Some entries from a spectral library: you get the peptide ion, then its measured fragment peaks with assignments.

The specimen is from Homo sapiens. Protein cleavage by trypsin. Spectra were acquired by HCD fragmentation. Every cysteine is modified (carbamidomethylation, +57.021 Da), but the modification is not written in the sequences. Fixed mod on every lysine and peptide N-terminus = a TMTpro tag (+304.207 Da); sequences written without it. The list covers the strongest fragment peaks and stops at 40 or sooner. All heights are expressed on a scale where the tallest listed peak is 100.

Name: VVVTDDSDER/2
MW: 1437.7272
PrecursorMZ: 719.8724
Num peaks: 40
158.092 8 y1-NH3
175.119 42 y1
217.082 6 int(TD)
227.842 8
230.170 5
269.124 8
286.150 4 y2-H2O
287.134 7 y2-NH3
304.161 100 y2
305.214 10 cleaved tag
332.108 5 int(TDD)
376.287 10 a1
404.282 27 b1
434.256 9
503.350 19 b2
506.219 37 y4
602.418 14 b3
621.246 29 y5
657.351 6
670.868 20
679.872 8
683.381 10
684.384 12
818.493 10 b5
837.319 5 y7
907.479 5
933.519 13 b6
936.388 8 y8
1035.455 18 y9
1134.522 4
1135.578 21 b8
1209.566 6
1260.573 4
1266.588 5
1276.597 8
1277.594 30
1278.593 31
1281.604 17
1282.606 19
1283.610 28
Confidence in the match: 99%

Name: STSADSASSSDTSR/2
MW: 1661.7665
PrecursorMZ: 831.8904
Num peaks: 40
136.061 8
138.055 10
140.081 10
158.092 10 y1-NH3
175.118 51 y1
186.076 12
227.840 100
227.848 20
230.170 11
245.124 14 y2-NH3
256.250 8
319.171 8
363.198 72 y3
375.150 10 int(TSAD)
384.151 8
392.246 14 b1
442.924 9
652.288 9 y6
725.270 12
739.317 13 y7
766.388 43 b5
801.420 8
822.883 39 precursor-H2O^2
853.423 12 b6
879.372 8 y9-H2O
897.387 83 y9
1011.489 8 b8
1170.487 11 y12
1271.536 11 y13
1300.578 20 b11
1429.593 10
1471.629 10
1483.632 8
1484.621 12
1489.643 11
1500.635 32
1501.631 81
1504.641 28
1506.644 44
1507.654 88
Confidence in the match: 99%